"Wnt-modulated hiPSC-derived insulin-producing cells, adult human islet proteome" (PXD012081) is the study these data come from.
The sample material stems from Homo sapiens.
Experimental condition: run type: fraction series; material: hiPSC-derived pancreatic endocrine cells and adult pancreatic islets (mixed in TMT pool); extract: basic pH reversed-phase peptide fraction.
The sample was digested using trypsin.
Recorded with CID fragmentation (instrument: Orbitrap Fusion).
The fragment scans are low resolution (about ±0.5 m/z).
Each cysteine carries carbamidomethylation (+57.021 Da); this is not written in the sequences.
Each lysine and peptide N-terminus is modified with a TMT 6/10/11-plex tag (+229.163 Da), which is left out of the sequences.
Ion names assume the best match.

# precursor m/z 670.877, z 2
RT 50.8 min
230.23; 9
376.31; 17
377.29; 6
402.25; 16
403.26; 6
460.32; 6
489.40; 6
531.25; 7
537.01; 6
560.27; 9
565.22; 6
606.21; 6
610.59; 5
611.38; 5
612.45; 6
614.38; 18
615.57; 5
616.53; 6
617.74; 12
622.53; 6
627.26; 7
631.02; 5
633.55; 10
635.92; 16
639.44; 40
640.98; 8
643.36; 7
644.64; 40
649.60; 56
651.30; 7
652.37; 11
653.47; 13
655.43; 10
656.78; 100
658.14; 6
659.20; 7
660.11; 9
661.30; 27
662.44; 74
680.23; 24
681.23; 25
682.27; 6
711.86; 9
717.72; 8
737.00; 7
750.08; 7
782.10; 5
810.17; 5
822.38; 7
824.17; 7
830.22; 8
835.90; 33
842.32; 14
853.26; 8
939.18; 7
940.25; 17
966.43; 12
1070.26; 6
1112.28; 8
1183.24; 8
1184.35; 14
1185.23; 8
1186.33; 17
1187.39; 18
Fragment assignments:
m/z 376.31: y1 +K
m/z 489.40: y2 +L
m/z 560.27: y3 +A
m/z 661.30: y4 +T
m/z 402.25: b2 +GD
m/z 565.22: b3 +Y
m/z 680.23: b4 +D
m/z 643.36: y4-H2O
m/z 652.37: a4
m/z 377.29: y1 isotope
m/z 403.26: b2 isotope
Proposed sequence: GDYDTALK (0.99)
Elemental formula: C54[13C]8H99N11[15N]2O19
Monoisotopic mass: 1339.7389 Da
Matched intensity: 15%
Taxon: Homo sapiens